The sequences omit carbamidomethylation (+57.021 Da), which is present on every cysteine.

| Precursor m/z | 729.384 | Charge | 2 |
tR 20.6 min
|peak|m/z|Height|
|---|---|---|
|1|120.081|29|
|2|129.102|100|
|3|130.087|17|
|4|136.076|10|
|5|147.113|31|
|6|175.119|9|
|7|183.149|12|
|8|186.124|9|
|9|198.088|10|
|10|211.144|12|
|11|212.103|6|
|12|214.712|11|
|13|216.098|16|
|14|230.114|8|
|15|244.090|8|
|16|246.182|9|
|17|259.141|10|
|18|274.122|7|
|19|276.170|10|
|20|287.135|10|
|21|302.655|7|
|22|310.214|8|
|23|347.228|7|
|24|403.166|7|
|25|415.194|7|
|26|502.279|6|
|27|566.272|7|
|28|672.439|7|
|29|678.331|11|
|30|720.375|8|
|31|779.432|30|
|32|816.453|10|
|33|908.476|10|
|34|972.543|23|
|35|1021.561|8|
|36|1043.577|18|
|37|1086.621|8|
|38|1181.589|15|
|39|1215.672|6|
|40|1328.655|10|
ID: ASGAQAGVDAAVEALK, good
Mods: none
Molecular formula: C61H104N18O23
Theoretical neutral mass: 1456.7522 Da
Backbone bonds with an ion: 6 of 15
Protein: glycine--tRNA ligase (LOC100824721, A0A0Q3FLU4)
Neutral mass: 1456.753 Da
Matched peaks: 129.102 = y1-H2O, 130.087 = y1-NH3, 147.113 = y1, 198.088 = b3-H2O, 216.098 = b3, 259.141 = a4, 287.135 = b4, 415.194 = b5, 720.375 = p-H2O^2+, 816.453 = y8, 972.543 = y10, 1043.577 = y11
Probable co-eluting peptide: KFCLEPTSFTVK (2+), giving 246.182 = y2, 276.170 = b2, 347.228 = y3, 678.331 = b5, 779.432 = y7, 908.476 = y8, 1021.561 = y9, 1181.589 = y10, 1328.655 = y11

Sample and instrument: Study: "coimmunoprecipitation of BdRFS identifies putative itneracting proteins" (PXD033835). The sample comes from Brachypodium distachyon. Experimental condition: material: leaf; health: healthy; extract: co-immunoprecipitation eluate, in-gel trypsin digest. Digest: trypsin. How were the spectra acquired? On Q Exactive HF, using HCD.